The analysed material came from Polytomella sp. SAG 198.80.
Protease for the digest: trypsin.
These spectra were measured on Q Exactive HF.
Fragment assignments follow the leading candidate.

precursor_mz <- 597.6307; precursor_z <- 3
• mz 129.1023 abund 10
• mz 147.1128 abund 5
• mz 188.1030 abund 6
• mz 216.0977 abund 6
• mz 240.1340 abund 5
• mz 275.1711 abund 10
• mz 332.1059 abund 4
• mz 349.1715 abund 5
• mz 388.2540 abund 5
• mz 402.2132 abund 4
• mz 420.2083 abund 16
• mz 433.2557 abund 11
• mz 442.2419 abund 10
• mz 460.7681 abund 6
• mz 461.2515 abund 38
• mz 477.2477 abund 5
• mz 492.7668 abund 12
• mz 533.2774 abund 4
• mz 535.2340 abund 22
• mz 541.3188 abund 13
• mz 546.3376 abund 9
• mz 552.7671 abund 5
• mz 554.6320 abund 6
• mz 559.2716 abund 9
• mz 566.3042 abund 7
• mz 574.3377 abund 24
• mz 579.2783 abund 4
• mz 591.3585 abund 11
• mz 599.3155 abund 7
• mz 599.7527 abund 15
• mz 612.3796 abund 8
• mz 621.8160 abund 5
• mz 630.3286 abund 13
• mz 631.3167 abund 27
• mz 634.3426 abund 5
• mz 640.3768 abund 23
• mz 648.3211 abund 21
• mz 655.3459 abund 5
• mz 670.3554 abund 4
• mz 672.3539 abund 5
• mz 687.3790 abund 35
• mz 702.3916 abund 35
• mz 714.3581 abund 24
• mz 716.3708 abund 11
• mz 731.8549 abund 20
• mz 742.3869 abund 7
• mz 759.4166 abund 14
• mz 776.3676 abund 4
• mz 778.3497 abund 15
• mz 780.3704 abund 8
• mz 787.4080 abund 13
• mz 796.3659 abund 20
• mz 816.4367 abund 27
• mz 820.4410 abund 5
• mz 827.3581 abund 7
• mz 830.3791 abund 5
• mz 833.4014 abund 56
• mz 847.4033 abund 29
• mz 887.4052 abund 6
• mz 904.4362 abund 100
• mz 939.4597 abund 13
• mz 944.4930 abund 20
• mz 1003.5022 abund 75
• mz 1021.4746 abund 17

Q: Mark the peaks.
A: 147.1128 y(1), 349.1715 y(3), 420.2083 y(4), 535.2340 y(5), 648.3211 y(6), 833.4014 y(8), 904.4362 y(9), 1003.5022 y(10), 566.3042 y(11)^2, 731.8549 y(14)^2, 216.0977 b(2), 129.1023 y(1)-H2O, 887.4052 y(9)-NH3, 621.8160 y(12)-H2O^2, 188.1030 a(2), 332.1059 internal-SDE

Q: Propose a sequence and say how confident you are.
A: NTLSDEKVAGQIDASDK
ID confidence: firm

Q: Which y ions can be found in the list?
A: y1, y3, y4, y5, y6, y8, y9, y10, y11 and y14.